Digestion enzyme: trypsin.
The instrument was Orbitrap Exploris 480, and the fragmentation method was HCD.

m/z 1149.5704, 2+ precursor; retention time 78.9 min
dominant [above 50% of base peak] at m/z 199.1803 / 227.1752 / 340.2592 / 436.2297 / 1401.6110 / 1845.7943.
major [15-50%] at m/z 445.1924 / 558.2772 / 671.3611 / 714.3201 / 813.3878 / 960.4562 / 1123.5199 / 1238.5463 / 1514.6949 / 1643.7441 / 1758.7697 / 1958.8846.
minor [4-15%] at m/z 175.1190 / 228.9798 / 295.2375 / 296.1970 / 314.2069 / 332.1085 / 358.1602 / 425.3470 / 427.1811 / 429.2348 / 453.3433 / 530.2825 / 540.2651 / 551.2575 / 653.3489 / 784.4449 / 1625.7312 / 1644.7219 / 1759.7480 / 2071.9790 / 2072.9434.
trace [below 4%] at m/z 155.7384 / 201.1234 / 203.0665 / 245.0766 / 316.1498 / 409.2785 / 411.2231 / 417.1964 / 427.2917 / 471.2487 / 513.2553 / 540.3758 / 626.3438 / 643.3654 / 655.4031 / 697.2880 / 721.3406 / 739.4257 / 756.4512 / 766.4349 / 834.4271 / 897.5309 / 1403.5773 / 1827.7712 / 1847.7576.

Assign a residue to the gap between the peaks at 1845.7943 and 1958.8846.
Measured gap 113.0903 versus residue mass 113.0841: a match to leucine or isoleucine (L/I).

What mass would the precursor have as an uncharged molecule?
The neutral mass is 2297.126 Da, from (m/z − 1.00728) × 2.

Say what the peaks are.
175.1190,y1
436.2297,y4
551.2575,y5
714.3201,y6
813.3878,y7
960.4562,y8
1123.5199,y9
1238.5463,y10
1401.6110,y11
1514.6949,y12
1643.7441,y13
1758.7697,y14
1845.7943,y15
1958.8846,y16
2071.9790,y17
227.1752,b2
340.2592,b3
453.3433,b4
540.3758,b5
655.4031,b6
784.4449,b7
897.5309,b8
697.2880,y6-NH3
1625.7312,y13-H2O
1827.7712,y15-H2O
766.4349,b7-H2O
199.1803,a2
425.3470,a4
756.4512,a7
201.1234,internal LS
203.0665,internal SD
245.0766,internal DE
296.1970,internal LLS-H2O
314.2069,internal LLS
316.1498,internal LSD
332.1085,internal SDE
358.1602,internal DEI
427.2917,internal ILLS
429.2348,internal LLSD
445.1924,internal LSDE

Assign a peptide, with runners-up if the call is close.
LILLSDEIYDYFVYDGGFR
Chance of being right: 99%

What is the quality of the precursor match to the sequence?
theoretical_mz=1149.5701; error=+0.3 ppm.

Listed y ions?
y1, y4, y5, y6, y7, y8, y9, y10, y11, y12, y13, y14, y15, y16 and y17.